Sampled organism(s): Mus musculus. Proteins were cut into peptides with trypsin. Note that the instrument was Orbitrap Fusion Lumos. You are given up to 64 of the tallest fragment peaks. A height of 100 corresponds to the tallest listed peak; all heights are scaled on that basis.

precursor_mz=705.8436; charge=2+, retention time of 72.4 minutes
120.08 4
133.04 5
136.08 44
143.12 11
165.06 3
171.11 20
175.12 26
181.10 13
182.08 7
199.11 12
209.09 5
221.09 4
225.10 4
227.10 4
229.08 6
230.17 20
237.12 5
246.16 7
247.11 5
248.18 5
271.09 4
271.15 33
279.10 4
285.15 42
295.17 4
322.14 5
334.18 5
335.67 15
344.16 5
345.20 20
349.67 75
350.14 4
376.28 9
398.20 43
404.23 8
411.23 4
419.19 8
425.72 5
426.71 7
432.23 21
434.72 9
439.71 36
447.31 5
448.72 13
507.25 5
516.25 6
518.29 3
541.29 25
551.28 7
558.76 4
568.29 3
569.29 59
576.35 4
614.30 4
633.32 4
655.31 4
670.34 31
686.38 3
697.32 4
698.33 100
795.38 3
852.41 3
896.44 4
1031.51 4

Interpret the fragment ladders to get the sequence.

The precursor at m/z 705.8436, charge 2+, has a neutral mass of 1409.673 Da.

The b ions, taken from the N-terminus, build up from a proton (1.007):
b1 345.20: +344.19 = D with the terminal +229.16
b2 432.23: +87.03 = S
b3 569.29: +137.06 = H
b4 698.33: +129.04 = E
b5 795.38: +97.05 = P
b6 896.44: +101.06 = T
Subtract the last b ion from the whole peptide (MH+, less water): 496.23 = residues left unassigned

Reading, N- to C-terminus: [+229.1629]-DSHEPT[496.23] (unresolved stretches are given as masses).

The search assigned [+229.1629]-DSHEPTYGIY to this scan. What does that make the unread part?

496.23 = YGIY (calculated 496.232)
Total: 1409.667 Da calculated, 1409.673 Da from the precursor.

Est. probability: 99%
Peak identities: y1 182.08, y2 295.17, b1 345.20, b2 432.23, b3 569.29, b4 698.33, b5 795.38, b5++ 398.20, b6 896.44, b6++ 448.72, b8++ 558.76, y3-H2O 334.18, b3-H2O 551.28, b6-H2O++ 439.71, a2 404.23, a3 541.29, a4 670.34, precursor-NH3++ 697.32, int. GI-CO 143.12, int. GI 171.11, int. PT-H2O 181.10, int. PT 199.11, int. EP-H2O 209.09, int. YG 221.09, int. SH 225.10, int. EP 227.10, int. TYG 322.14, int. PTYG 419.19, imm Y 136.08, intact tag 230.17